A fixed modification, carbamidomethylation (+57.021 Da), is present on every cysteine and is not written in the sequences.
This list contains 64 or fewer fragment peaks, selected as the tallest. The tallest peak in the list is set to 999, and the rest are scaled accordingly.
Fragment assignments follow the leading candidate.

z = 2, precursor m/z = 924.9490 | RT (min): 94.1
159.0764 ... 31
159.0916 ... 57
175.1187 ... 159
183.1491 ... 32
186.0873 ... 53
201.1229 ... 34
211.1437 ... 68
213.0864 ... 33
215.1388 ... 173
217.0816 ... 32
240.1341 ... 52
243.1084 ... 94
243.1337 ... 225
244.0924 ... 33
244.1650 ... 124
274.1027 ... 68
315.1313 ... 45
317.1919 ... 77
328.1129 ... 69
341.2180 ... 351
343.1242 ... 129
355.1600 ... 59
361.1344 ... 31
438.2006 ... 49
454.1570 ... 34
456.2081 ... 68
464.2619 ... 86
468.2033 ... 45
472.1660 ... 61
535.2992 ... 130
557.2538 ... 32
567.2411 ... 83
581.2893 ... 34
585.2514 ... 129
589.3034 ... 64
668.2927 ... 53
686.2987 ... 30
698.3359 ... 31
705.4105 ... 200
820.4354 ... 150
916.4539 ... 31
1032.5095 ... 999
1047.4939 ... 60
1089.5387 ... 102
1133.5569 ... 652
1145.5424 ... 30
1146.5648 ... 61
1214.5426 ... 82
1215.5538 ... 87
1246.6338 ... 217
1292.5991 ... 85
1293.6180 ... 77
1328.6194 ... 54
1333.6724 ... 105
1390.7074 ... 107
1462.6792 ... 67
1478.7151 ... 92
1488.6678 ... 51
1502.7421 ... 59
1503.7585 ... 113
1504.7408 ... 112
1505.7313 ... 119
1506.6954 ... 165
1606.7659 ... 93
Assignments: 175.1187: y1+ | 317.1919: y3+ | 464.2619: y4+ | 535.2992: y5+ | 705.4105: y7+ | 820.4354: y8+ | 1032.5095: y10+ | 1133.5569: y11+ | 1246.6338: y12+ | 1333.6724: y13+ | 1390.7074: y14+ | 1505.7313: y15+ | 1606.7659: y16+ | 243.1337: b2+ | 585.2514: b6-H2O+ | 698.3359: b7-H2O+ | 215.1388: a2+ | 201.1229: internal SI | 213.0864: internal PD | 217.0816: internal TD | 274.1027: internal TDG | 328.1129: internal PDD | 361.1344: internal TDGS
ID: IETDGSITPDDAVAFAAR (almost certain)
Modifications: none; Molecular formula: C79H125N21O30; Error: -3.6 ppm; Bonds covered: 13 of 17; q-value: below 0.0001; Neutral mass: 1847.883 Da; Order taken from the database: I1-E2, P9-D10, A12-V13

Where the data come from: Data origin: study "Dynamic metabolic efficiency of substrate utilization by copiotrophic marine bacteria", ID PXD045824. The study's record names Alteromonas macleodii and Ruegeria pomeroyi DSS-3. The sample: strain: DSS-3; material: cells; medium: acetate. Proteolytic enzyme: trypsin. Which instrument? Orbitrap Fusion.